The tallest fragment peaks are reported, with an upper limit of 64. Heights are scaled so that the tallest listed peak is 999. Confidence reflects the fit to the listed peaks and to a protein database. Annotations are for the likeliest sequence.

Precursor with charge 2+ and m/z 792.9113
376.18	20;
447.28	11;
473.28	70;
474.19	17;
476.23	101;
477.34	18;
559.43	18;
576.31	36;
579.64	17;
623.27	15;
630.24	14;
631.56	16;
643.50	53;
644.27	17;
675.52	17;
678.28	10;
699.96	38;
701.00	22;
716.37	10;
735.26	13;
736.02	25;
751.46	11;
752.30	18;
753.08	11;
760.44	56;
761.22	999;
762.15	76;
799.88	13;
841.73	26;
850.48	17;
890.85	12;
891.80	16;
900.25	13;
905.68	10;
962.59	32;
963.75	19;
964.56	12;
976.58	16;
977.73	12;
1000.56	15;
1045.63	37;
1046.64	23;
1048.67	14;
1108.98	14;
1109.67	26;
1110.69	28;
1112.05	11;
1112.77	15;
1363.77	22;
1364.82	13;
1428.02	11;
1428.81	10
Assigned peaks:
376.18 → y1
473.28 → y2
962.59 → y7
1109.67 → y8
476.23 → b2
760.44 → y5-H2O
474.19 → y2 M+1
477.34 → b2 M+1
963.75 → y7 M+1
Rank 1: (tmt)-MDM(ox)PSFSAPK(tmt)
Chance of being right: 0.90
Mods: a TMT 6/10/11-plex tag on the N-terminus, oxidation on M3 and a TMT 6/10/11-plex tag on K10
Monoisotopic mass: 1583.8093 Da
Backbone bonds with an ion: 4 of 9
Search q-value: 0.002
Observed mass: 1583.808 Da
Order taken from the database: M1-D2, P4-A8

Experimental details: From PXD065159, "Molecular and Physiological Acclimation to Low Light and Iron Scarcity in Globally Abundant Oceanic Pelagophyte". Material from Pelagomonas calceolata was analysed. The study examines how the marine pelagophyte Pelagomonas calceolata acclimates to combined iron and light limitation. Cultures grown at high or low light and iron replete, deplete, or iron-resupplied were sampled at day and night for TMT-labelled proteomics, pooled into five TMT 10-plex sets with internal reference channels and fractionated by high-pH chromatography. The sample: strain: CCMP1756; material: cells; medium: Aquil synthetic seawater; mixed conditions: iron replete, deplete and resupply at high and low light, day and night, plus pooled reference; fraction: 4. Protease: trypsin. Instrument used: LTQ Orbitrap Velos. Fragmentation used: CID. Expect fragment mass errors of up to 0.5 m/z.